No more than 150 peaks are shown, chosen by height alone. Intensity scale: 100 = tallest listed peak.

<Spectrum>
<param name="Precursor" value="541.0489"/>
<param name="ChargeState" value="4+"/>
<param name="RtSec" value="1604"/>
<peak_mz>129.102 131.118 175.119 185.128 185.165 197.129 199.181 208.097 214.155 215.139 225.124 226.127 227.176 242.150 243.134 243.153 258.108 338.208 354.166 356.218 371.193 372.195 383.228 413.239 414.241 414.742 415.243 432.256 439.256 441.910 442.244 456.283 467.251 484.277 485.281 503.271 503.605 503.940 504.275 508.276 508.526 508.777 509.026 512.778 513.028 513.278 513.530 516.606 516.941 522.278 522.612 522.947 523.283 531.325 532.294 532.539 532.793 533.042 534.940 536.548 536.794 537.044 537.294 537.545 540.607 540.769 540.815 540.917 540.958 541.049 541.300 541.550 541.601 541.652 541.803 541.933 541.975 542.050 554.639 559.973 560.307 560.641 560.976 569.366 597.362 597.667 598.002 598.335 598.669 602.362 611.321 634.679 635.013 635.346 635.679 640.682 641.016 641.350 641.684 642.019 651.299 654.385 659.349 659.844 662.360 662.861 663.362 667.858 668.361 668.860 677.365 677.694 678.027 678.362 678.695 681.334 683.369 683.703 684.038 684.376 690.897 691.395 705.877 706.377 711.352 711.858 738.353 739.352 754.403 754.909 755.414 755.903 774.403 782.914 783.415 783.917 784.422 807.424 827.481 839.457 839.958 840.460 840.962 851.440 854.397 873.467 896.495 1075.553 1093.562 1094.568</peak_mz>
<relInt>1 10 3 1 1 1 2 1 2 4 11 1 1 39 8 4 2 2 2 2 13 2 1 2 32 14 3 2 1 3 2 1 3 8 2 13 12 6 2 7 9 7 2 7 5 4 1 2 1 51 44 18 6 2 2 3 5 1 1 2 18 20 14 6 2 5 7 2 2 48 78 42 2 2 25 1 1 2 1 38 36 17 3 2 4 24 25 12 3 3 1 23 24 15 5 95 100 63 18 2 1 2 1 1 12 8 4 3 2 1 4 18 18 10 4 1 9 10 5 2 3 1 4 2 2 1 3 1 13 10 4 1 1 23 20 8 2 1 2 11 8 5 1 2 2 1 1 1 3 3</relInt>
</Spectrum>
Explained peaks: 175.12 y1 +R, 432.26 y3 +KE, 531.33 y4 +V, 602.36 y5 +A, 827.48 y7 +PQ, 414.24 y7(2+), 662.36 y11(2+), 441.91 y11(3+), 705.88 y12(2+) +S, 754.40 y13(2+) +P, 503.27 y13(3+), 782.91 y14(2+) +G, 522.28 y14(3+), 839.46 y15(2+) +L, 559.97 y15(3+), 597.67 y16(3+) +L, 640.68 y17(3+) +E, 683.37 y18(3+) +Q, 512.78 y18(4+), 242.15 b2 +LQ, 371.19 b3 +E, 484.28 b4 +L, 597.36 b5 +L, 654.39 b6 +G, 667.86 b12(2+), 774.40 y14-NH3(2+), 225.12 b2-NH3, 354.17 b3-NH3, 467.25 b4-NH3, 659.35 b12-NH3(2+), 807.42 b15-NH3(2+), 214.16 a2, 456.28 a4, 569.37 a5, 536.55 precursor-H2O(4+), 536.79 precursor-NH3(4+), 541.05 precursor(4+), 199.18 internal LL-CO, 215.14 internal EL-CO, 227.18 internal LL, 243.13 internal EL, 258.11 internal QE, 338.21 internal ELL-H2O, 356.22 internal ELL, 413.24 internal ELLG, 681.33 internal PSPQRD, 226.13 b2-NH3 iso1, 243.15 b2 iso1, 372.20 b3 iso1, 414.74 y7(2+) iso1, 415.24 y7(2+) iso2, 442.24 y11(3+) iso1, 485.28 b4 iso1, 503.61 y13(3+) iso1, 503.94 y13(3+) iso2, 504.28 y13(3+) iso3, 513.03 y18(4+) iso1, 513.28 y18(4+) iso2, 513.53 y18(4+) iso3, 522.61 y14(3+) iso1, 522.95 y14(3+) iso2, 523.28 y14(3+) iso3, 537.04 precursor-NH3(4+) iso1, 537.29 precursor-NH3(4+) iso2, 537.55 precursor-NH3(4+) iso3, 541.30 precursor(4+) iso1, 541.55 precursor(4+) iso2, 541.80 precursor(4+) iso3, 560.31 y15(3+) iso1, 560.64 y15(3+) iso2, 560.98 y15(3+) iso3, 598.00 y16(3+) iso1, 598.34 y16(3+) iso2, 598.67 y16(3+) iso3, 641.02 y17(3+) iso1, 641.35 y17(3+) iso2, 641.68 y17(3+) iso3, 662.86 y11(2+) iso1, 663.36 y11(2+) iso2, 668.36 b12(2+) iso1, 668.86 b12(2+) iso2, 683.70 y18(3+) iso1, 684.04 y18(3+) iso2, 684.38 y18(3+) iso3, 706.38 y12(2+) iso1, 754.91 y13(2+) iso1, 755.41 y13(2+) iso2, 783.42 y14(2+) iso1, 783.92 y14(2+) iso2, 784.42 y14(2+) iso3, 839.96 y15(2+) iso1, 840.46 y15(2+) iso2, 840.96 y15(2+) iso3
Putative peptide: LQELLGPSPQRDPQAVKER
Estimated probability: 0.99
Mass error: +0.6 ppm; Matched intensity: 84%; Order not shown by the fragments: P9-D12, P13-Q14, K17-E18

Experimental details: Conditions of this sample: run type: standard. Precursors were fragmented using HCD. These are synthetic peptides, not a digest.